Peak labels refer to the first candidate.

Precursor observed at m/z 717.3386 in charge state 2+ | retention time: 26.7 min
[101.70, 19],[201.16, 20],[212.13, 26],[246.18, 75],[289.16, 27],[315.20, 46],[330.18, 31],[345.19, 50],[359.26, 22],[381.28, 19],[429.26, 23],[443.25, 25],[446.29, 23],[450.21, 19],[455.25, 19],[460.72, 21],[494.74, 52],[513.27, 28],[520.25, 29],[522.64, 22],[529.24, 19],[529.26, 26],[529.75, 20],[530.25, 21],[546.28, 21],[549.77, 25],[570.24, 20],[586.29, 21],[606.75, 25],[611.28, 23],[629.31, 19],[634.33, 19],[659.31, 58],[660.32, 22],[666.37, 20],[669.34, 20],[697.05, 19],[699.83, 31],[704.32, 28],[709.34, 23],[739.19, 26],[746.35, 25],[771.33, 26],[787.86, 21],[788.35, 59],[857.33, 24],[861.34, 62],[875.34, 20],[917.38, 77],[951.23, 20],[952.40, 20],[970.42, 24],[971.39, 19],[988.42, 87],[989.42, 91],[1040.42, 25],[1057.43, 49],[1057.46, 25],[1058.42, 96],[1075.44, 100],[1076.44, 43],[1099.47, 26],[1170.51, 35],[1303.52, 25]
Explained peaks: y2+ +NL 246.18; y3+ +I 359.26; y4+ +S 446.29; b2+ +LS 201.16; b4+ +GG 315.20; b5+ +Q 443.25; b6+ +S 530.25; b7+ +E 659.31; b8+ +E 788.35; b9+ +E 917.38; b10+ +A 988.42; b11+ +S 1075.44; y4-NH3+ 429.26; y6-NH3+ 629.31; y13-NH3+ 1303.52; b6-NH3+ 513.27; b8-NH3+ 771.33; b10-H2O+ 970.42; b11-H2O+ 1057.43; b11-NH3+ 1058.42; b12-H2O+ 1170.51; b7+ 13C 660.32; b11+ 13C 1076.44
Ranking:
1) LSGGQSEEEASINL [99%]
Formula: C58H96N16O26 | Intensity explained: 48% | Bond coverage: 10 of 13 | Protein: Fructose-bisphosphate aldolase A (ALDOA, P04075) | Taxon: Homo sapiens

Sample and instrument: The sample was taken from Homo sapiens. Proteogenomic atlas of the healthy human neural retina, combining long-read RNA sequencing, whole-genome sequencing and shotgun proteomics to find novel transcript and protein isoforms. Neural retina from three donors without visual impairment was digested with several proteases to maximise coverage and searched against a custom database of predicted novel open reading frames. Digested with chymotrypsin. Mass spectrometer: timsTOF Pro 2. The fragment scans are low resolution (about ±0.5 m/z).